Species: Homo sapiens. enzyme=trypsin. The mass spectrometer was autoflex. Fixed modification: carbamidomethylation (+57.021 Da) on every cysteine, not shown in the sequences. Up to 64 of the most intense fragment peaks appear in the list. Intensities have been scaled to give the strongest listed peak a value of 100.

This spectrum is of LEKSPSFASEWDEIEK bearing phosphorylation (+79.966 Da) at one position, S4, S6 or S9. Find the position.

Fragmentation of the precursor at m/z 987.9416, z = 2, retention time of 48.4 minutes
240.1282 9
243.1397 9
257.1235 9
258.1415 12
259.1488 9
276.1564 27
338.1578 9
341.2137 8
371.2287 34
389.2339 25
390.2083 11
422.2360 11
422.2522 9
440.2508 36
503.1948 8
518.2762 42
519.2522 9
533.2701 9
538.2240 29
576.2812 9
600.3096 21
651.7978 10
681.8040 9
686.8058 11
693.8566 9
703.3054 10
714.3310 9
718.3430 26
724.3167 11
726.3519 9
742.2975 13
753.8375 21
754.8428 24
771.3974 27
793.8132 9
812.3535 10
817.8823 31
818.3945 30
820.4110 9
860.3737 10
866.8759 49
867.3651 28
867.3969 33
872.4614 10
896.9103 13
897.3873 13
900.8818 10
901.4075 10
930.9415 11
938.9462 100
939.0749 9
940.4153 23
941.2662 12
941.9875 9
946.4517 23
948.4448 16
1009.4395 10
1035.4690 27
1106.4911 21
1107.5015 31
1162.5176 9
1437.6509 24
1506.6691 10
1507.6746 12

Result: site S4, LEKS(+79.97)PSFASEWDEIEK. With the modification on S4 there is a fit to b4 at 538.2240 and y12 at 1437.6509; with it on S6 there is not. The assignment to S4 agrees with b4 at 538.2240, y8 at 1035.4690 and y12 at 1437.6509, while the assignment to S9 does not.

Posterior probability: 99%
Marked peaks: 258.1415: y2-H2O | 276.1564: y2 | 371.2287: b3 | 389.2339: y3 | 440.2508: b4-H3PO4 | 518.2762: y4 | 538.2240: b4 | 753.8375: y13-H3PO4++ | 771.3974: b7-H3PO4 | 793.8132: b13++ | 817.8823: y14-H3PO4++ | 866.8759: y14++ | 938.9462: parent-H3PO4++ | 940.4153: b8 | 948.4448: y7 | 1009.4395: b9-H2O | 1035.4690: y8 | 1106.4911: y9 | 1437.6509: y12 | 1506.6691: y13-H3PO4 | 1507.6746: y13-H3PO4 iso1